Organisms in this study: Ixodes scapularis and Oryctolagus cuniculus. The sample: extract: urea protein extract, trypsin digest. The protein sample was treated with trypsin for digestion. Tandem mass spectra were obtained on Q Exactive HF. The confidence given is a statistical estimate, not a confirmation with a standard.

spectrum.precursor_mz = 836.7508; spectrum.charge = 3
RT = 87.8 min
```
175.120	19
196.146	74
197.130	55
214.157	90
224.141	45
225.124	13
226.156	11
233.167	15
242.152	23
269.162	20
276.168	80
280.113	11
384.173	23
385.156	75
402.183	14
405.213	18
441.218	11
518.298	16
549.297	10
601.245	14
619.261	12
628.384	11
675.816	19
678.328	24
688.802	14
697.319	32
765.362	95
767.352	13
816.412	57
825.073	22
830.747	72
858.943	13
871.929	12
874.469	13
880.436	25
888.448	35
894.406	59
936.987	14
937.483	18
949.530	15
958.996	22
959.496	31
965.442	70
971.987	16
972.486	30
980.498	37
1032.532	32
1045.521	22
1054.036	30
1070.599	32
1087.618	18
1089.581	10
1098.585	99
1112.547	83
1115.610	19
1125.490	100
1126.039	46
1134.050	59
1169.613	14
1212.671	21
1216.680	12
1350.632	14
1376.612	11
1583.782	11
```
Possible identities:
#1 QIC[Carbamidomethyl]FSIRPLPK[Carbamyl]C[Carbamidomethyl]AESC[Carbamidomethyl]IETR [probable]
Elemental formula: C105H174N32O33S3
Mass error: +8.9 ppm
Explained intensity: 62%
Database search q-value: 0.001
Measured neutral mass: 2507.231 Da
Order not shown by the fragments: Q1-I2, R7-L9, K11-C12
Labelled peaks: {"y1": 175.120, "a2": 214.157, "b2-H2O": 224.141, "b2-NH3": 225.124, "b2": 242.152, "internal PK[Carbamyl]": 269.162, "y2": 276.168, "b3-H2O": 384.173, "b3-NH3": 385.156, "b3": 402.183, "y3": 405.213, "y4": 518.298, "b5-NH3": 619.261, "y5": 678.328, "y11-NH3++": 688.802, "y11++": 697.319, "y6": 765.362, "parent-H2O+++": 830.747, "y14-NH3++": 871.929, "y14++": 880.436, "b7-NH3": 888.448, "y7": 894.406, "y15++": 936.987, "y15++ isotope": 937.483, "y8": 965.442, "y16-NH3++": 971.987, "y16-NH3++ isotope": 972.486, "y16++": 980.498, "y17-NH3++": 1045.521, "y17++": 1054.036, "a9": 1087.618, "b9-NH3": 1098.585, "b9": 1115.610, "y18++": 1134.050, "b10": 1212.671, "y11-NH3": 1376.612}